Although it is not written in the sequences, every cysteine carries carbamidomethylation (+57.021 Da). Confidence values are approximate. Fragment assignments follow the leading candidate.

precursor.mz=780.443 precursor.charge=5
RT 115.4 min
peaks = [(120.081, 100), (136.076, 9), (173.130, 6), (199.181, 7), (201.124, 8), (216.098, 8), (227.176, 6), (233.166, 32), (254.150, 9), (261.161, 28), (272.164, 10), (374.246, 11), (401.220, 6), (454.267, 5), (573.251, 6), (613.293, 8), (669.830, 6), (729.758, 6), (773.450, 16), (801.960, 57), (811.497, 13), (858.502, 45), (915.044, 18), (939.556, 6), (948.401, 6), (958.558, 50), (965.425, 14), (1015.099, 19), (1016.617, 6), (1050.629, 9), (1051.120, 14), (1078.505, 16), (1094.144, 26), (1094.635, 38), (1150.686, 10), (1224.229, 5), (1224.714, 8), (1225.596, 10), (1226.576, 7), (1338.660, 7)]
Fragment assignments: Imm-F at 120.08 | Imm-Y at 136.08 | int. LS-CO at 173.13 | int. LL-CO at 199.18 | int. LS at 201.12 | b2 at 216.10 | int. LL at 227.18 | int. LF-CO at 233.17 | int. LF at 261.16 | int. LFL at 374.25 | b5 at 573.25 | y19+++ at 729.76 | y12++ at 773.45 | y13++ at 801.96 | y6 at 811.50 | y14++ at 858.50 | y15++ at 915.04 | y7 at 939.56 | b9-NH3 at 948.40 | y16++ at 958.56 | b9 at 965.43 | y17++ at 1015.10 | y18++ at 1050.63 | b10 at 1078.51 | y19++ at 1094.14 | y20++ at 1150.69 | y21++ at 1224.23 | b11 at 1225.60 | b12 at 1338.66
Proposed peptides:
1. TNEDLYTGALFLLFLSALSLIGGWLHLQPKWKPR (confidence 0.99)
Modified residues: none; Intensity explained: 83%; Bond coverage: 18 of 33; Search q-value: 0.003; Protein match: Photosystem I P700 chlorophyll a apoprotein A2 (psaB, P56767); Residues: 131-164

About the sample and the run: organism=Arabidopsis thaliana. Thylakoid proteins reduced (TCEP), alkylated (iodoacetamide), trypsin in-solution digest, C18 desalting; nano-LC (Ultimate 3000, PepMap C18) on Orbitrap Exploris 240 with a long acetonitrile gradient; 15N metabolic labelling for turnover. The sample: strain: Col-0; genotype: wild type; treatment: 15N metabolic labelling. The peptides result from digestion with trypsin. Run on Orbitrap Exploris 240, fragmented with HCD.